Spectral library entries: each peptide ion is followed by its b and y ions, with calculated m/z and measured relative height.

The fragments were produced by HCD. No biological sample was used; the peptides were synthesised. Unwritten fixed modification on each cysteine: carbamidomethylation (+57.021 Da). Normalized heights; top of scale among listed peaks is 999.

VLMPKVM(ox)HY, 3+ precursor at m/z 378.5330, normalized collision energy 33
182.081 486 y1
213.160 269 b2
319.140 988 y2
347.173 115 y5²⁺
395.699 999 y6²⁺
461.220 85 y7²⁺
466.175 305 y3
565.244 346 y4
693.339 415 y5
790.392 614 y6

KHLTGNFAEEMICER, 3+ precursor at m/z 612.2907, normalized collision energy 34
175.119 531 y1
266.161 62 b2
289.142 31 y4²⁺
304.162 175 y2
326.182 51 b6²⁺
379.245 125 b3
399.716 142 b7²⁺
435.235 139 b8²⁺
464.192 892 y3
499.756 117 b9²⁺
537.314 33 b5
564.278 41 b10²⁺
577.276 999 y4
651.357 327 b6
708.317 932 y5
798.426 263 b7
837.359 791 y6
869.463 234 b8
966.402 762 y7
998.505 145 b9
1037.439 218 y8
1127.548 147 b10

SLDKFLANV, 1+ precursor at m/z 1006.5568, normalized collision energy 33
118.086 363 y1
201.123 426 b2
303.166 58 y3
316.150 181 b3
444.245 449 b4
563.319 215 y5
591.314 999 b5
704.398 401 b6
775.435 210 b7

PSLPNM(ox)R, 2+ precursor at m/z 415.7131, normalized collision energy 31
175.119 218 y1
185.092 590 b2
267.129 117 y4²⁺
298.176 93 b3
322.154 28 y2
323.671 44 y5²⁺
436.197 33 y3
533.250 999 y4
646.334 272 y5
656.307 74 b6
733.366 586 y6

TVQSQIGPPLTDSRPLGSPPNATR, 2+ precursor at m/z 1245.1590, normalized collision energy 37
175.119 260 y1
201.123 103 b2
276.167 37 y2
329.182 192 b3
347.204 61 y3
416.214 78 b4
544.273 90 b5
558.299 60 y5
626.841 999 y12²⁺
655.352 403 y6
657.357 67 b6
684.355 29 y13²⁺
714.378 40 b7
734.879 47 y14²⁺
742.384 68 y7
799.406 155 y8
888.474 125 y17²⁺
908.484 42 b9
916.984 87 y18²⁺
917.987 35 b18²⁺
973.526 47 y19²⁺
1009.543 432 y10
1037.556 35 y20²⁺
1081.072 24 y21²⁺
1194.635 22 y23²⁺
1237.642 72 b12
1252.676 362 y12
1480.775 46 b14

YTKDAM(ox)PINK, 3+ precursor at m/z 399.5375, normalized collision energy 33
147.113 214 y1
236.150 112 y4²⁺
261.156 985 y2
265.118 102 b2
290.142 21 b5²⁺
374.240 175 y3
466.747 127 y8²⁺
471.293 999 y4
508.240 78 b4
517.271 56 y9²⁺
579.277 191 b5
618.328 65 y5
689.365 111 y6
726.313 55 b6
804.392 332 y7

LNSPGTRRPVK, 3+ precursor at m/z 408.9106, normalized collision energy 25
228.134 92 b2
315.166 15 b3
407.256 19 y7²⁺
455.783 168 y8²⁺
499.299 693 y9²⁺
539.809 13 b10²⁺
556.320 999 y10²⁺

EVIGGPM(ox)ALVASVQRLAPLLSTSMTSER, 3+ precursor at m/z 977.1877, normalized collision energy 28
175.119 253 y1
229.118 999 b2
342.202 101 b3
456.245 63 b5
611.311 179 y11²⁺
623.282 48 y5
710.314 72 y6
771.371 53 b8
781.422 62 y14²⁺
845.451 123 y15²⁺
884.455 62 b9
894.985 130 y16²⁺
898.393 262 y8
938.501 360 y17²⁺
974.020 798 y18²⁺
1011.478 157 y9
1023.554 719 y19²⁺
1080.096 481 y20²⁺
1115.615 395 y21²⁺
1124.562 64 y10
1189.133 76 y22²⁺
1221.614 718 y11
1237.659 254 y23²⁺
1266.170 126 y24²⁺
1292.651 83 y12
1294.680 331 y25²⁺
1351.222 92 y26²⁺